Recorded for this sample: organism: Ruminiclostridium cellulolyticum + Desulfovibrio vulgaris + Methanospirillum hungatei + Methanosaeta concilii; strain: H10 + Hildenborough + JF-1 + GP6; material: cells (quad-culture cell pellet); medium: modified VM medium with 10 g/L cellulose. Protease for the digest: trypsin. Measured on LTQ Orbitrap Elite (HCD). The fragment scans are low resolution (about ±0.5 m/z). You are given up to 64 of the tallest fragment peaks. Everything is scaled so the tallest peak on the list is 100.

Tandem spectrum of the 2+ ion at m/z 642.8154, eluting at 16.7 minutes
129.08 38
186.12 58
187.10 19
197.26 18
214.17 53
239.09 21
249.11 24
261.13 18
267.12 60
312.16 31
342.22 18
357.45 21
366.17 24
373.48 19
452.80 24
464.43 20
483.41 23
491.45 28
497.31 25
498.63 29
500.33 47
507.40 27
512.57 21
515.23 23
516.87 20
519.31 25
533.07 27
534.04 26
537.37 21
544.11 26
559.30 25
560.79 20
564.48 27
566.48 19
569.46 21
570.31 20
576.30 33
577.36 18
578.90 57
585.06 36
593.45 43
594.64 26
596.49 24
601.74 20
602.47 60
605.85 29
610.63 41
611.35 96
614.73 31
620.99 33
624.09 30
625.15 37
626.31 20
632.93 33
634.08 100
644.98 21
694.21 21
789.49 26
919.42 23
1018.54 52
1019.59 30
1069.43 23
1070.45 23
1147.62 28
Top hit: HEVMIVGQEDK
Match confidence: firm
Not ruled out: none found
Modifications: none
Elemental formula: C54H89N15O19S
Monoisotopic mass: 1283.6180 Da
Share of listed intensity explained: 26%
Protein match: 4-hydroxy-tetrahydrodipicolinate reductase (dapB, B8I6K9)
Location: 207-217
Taxon: Ruminiclostridium cellulolyticum
Stretches of unproven order: I5-V6, Q8-K11
Peak labels:
- 519.31: y4
- 576.30: y5
- 919.42: y8
- 1018.54: y9
- 1147.62: y10
- 267.12: b2
- 366.17: b3
- 497.31: b4
- 129.08: y1-H2O
- 559.30: y5-NH3
- 249.11: b2-H2O
- 239.09: a2
- 634.08: precursor-H2O++
- 1019.59: y9 M+1